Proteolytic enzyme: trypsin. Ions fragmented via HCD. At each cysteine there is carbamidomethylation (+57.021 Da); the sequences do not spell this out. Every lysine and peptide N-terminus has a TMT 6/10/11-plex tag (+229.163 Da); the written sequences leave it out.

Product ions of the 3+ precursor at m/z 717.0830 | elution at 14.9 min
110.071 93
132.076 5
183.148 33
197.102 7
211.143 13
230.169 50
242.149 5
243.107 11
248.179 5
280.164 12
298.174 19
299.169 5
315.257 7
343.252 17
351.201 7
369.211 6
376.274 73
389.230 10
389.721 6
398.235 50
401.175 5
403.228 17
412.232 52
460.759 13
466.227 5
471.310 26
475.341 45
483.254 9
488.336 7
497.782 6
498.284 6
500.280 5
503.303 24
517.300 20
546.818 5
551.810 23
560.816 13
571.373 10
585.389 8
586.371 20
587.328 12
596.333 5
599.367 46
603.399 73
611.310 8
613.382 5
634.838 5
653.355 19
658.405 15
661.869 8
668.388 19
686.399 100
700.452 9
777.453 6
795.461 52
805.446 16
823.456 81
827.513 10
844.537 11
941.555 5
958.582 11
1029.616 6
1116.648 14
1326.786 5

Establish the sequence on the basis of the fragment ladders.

The precursor is at m/z 717.0830, its charge is 3+, and its neutral mass is 2148.227 Da.

Starting from water plus a proton (19.018), the y series reads from the C-terminus:
y1 376.274: +357.256 = K(+229.16)
y2 475.341: +99.067 = V
y3 603.399: +128.058 = Q
y5 844.537: +241.138 = a gap, perhaps L/I + Q
y6 958.582: +114.045 = N
y7 1029.616: +71.034 = A
y8 1116.648: +87.032 = S
y10 1326.786: +210.138 = a gap, perhaps L/I + P
MH+ minus the last y ion: 822.45 = residues left unassigned

b-ion ladder, read starting at the N-terminus, from a single proton (1.007):
b1 343.252: +342.245 = L/I with the terminal +229.16
b2 471.310: +128.058 = Q
b3 599.367: +128.057 = Q
b4 686.399: +87.032 = S
b5 823.456: +137.057 = H

What the steps support is LQQSH[gap 210.138]SAN[gap 241.138]QVK; they leave the rest open. L is written for L/I.

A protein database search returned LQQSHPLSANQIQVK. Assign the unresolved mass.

- PL: calculated 210.137, observed 210.138
- QI: calculated 241.143, observed 241.138
Its calculated mass is 2148.242 Da, and the precursor gives 2148.227.

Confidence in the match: confident
Identified fragments: 376.274 y1; 475.341 y2; 603.399 y3; 844.537 y5; 958.582 y6; 1029.616 y7; 1116.648 y8; 1326.786 y10; 343.252 b1; 471.310 b2; 599.367 b3; 686.399 b4; 823.456 b5; 412.232 b5²⁺; 460.759 b6²⁺; 517.300 b7²⁺; 560.816 b8²⁺; 596.333 b9²⁺; 653.355 b10²⁺; 585.389 y3-H2O; 586.371 y3-NH3; 827.513 y5-NH3; 941.555 y6-NH3; 668.388 b4-H2O; 805.446 b5-H2O; 403.228 b5-H2O²⁺; 551.810 b8-H2O²⁺; 587.328 b9-H2O²⁺; 315.257 a1; 571.373 a3; 658.405 a4; 795.461 a5; 183.148 internal PL-CO; 211.143 internal PL; 242.149 internal QI; 243.107 internal NQ; 280.164 internal PLS-H2O; 298.174 internal PLS; 369.211 internal PLSA; 401.175 internal SANQ; 483.254 internal PLSAN; 611.310 internal PLSANQ; 110.071 H immonium; 230.169 cleaved tag